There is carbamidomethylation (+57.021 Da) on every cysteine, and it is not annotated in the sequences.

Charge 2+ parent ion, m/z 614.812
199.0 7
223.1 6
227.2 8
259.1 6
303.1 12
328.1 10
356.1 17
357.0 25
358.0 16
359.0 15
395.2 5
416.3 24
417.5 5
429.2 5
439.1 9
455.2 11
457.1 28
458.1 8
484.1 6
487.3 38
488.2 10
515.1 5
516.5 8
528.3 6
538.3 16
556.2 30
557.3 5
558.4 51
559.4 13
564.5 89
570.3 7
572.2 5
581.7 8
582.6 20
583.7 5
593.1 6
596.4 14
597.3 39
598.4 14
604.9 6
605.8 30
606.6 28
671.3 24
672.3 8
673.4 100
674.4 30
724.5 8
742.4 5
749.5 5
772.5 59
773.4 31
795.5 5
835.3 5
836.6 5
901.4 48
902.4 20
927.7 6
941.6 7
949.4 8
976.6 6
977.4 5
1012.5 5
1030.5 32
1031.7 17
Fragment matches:
303.1	y2
416.3	y3
487.3	y4
558.4	y5
673.4	y6
772.5	y7
901.4	y8
1030.5	y9
564.5	y10 2+
199.0	b2
328.1	b3
457.1	b4
556.2	b5
671.3	b6
742.4	b7
1012.5	y9-H2O
439.1	b4-H2O
538.3	b5-H2O
795.5	b8-H2O
429.2	a4
528.3	a5
605.8	precursor-H2O 2+
417.5	y3 iso1
458.1	b4 iso1
488.2	y4 iso1
557.3	b5 iso1
559.4	y5 iso1
672.3	b6 iso1
674.4	y6 iso1
773.4	y7 iso1
902.4	y8 iso1
1031.7	y9 iso1
Candidate peptides:
  TPEEVDAALQR (99%)
Modified residues: none; Chemical formula: C51H85N15O20; Calculated monoisotopic mass: 1227.6095 Da; Matched intensity: 70%; Bonds covered: 9 of 10; From protein: Putative YphP/YqiW family bacilliredoxin (HNR31_000129, A0A7V9Z3H3); Protein positions: 30-40; Protein's organism: Thermaerobacillus caldiproteolyticus; Measured neutral mass: 1227.609 Da

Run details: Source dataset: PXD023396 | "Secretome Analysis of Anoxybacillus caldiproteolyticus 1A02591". The biological material was derived from Thermaerobacillus caldiproteolyticus. Sample details: strain: 1A02591; material: culture supernatant (secretome); medium: casein medium (0.3% casein, 0.2% yeast extract, artificial seawater, pH 7.5); time: 12 h growth at 55°C; extract: TCA/acetone precipitated proteins, trypsin digest; genome: JAEILW000000000. Enzyme used for proteolysis: trypsin. The spectra come from LTQ Orbitrap Elite, and fragmentation was by CID. Fragment tolerance: 0.5 m/z.